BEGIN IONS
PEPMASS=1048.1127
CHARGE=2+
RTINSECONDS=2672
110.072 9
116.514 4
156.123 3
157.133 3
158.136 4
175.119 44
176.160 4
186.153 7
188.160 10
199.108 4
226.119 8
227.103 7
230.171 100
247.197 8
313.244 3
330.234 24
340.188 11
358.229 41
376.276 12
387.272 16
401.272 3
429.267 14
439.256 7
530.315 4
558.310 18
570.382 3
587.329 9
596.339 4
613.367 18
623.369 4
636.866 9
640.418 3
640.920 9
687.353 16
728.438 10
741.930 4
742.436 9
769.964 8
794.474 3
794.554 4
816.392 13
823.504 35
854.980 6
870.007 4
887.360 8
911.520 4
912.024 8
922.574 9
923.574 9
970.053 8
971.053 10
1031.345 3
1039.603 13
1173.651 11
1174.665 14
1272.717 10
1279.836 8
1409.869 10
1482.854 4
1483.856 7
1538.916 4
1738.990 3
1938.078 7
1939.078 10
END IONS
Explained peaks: 175.119 [y1 +R] | 387.272 [y3 +LV] | 613.367 [y5 +PE] | 823.504 [y7 +PL] | 922.574 [y8 +V] | 1279.836 [y9 +K[TMT6plex]] | 640.418 [y9^2+] | 358.229 [b1 +[TMT6plex]-Q] | 429.267 [b2 +A] | 558.310 [b3 +E] | 687.353 [b4 +E] | 816.392 [b5 +E] | 1173.651 [b6 +K[TMT6plex]] | 1272.717 [b7 +V] | 636.866 [b7^2+] | 1482.854 [b9 +PL] | 741.930 [b9^2+] | 854.980 [b11^2+ +PE] | 911.520 [b12^2+ +L] | 596.339 [y5-17] | 330.234 [a1] | 401.272 [a2] | 530.315 [a3] | 1039.603 [prec-17^2+] | 199.108 [internal-PE-28] | 227.103 [internal-PE] | 340.188 [internal-LPE] | 439.256 [internal-PELV] | 230.171 [whole tag] | 923.574 [y8 M+1]
Matches:
1. [TMT6plex]-QAEEEK[TMT6plex]VPLPELVR (prob. 0.99)
Modified residues: a TMT 6/10/11-plex tag on the N-terminus and a TMT 6/10/11-plex tag on K6; Theoretical neutral mass: 2094.2090 Da; Precursor mass error: +0.9 ppm; Share of listed intensity explained: 67%; Bonds covered: 11 of 13; Source protein: Ubiquitin carboxyl-terminal hydrolase 5 (Usp5, P56399); Residues: 511-524; Species: Mus musculus; Neutral mass: 2094.211 Da; Order taken from the database: P8-L9, P10-E11

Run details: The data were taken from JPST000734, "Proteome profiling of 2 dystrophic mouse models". The sample under study is from Mus musculus. Peptides were produced with trypsin as the protease. Fragment spectra were generated by HCD and measured on Q Exactive.